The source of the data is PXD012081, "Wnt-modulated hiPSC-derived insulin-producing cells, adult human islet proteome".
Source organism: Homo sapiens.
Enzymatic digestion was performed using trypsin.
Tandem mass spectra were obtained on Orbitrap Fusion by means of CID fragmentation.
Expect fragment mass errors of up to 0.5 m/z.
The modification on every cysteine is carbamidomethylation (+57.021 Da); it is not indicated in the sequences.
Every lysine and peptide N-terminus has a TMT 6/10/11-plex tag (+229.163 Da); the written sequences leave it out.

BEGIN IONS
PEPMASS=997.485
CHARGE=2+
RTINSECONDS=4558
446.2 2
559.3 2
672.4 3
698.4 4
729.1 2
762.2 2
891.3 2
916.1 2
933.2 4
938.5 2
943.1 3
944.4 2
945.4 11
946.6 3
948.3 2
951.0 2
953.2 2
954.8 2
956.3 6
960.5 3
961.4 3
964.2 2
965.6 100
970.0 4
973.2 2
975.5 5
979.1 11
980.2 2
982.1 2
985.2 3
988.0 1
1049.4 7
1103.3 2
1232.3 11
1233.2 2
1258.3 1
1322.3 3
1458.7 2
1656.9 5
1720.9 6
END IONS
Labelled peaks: 762.2: y6, 891.3: y7 +E, 1049.4: y9 +SA, 1322.3: y12 +GTD, 446.2: b2 +SE, 559.3: b3 +L, 672.4: b4 +L, 729.1: b5 +G, 945.4: b7 +TD, 1232.3: b10 +SAE, 1458.7: b12 +PE, 1720.9: b14 +M(ox)D, 944.4: y8-18, 1233.2: b10+i
Best hit: SELLGTDSAEPEM(ox)DVR, confident
Mods: oxidation on M13; Theoretical neutral mass: 1992.9513 Da; Matched intensity: 25%; Cleavages seen: 9 of 15; Protein match: Vesicle transport protein USE1 (USE1, Q9NZ43); Protein positions: 123-138; Organism: Homo sapiens; Precursor neutral mass: 1992.955 Da; Order taken from the database: S1-E2, T6-D7, S8-A9, P11-E12, M13-D14, V15-R16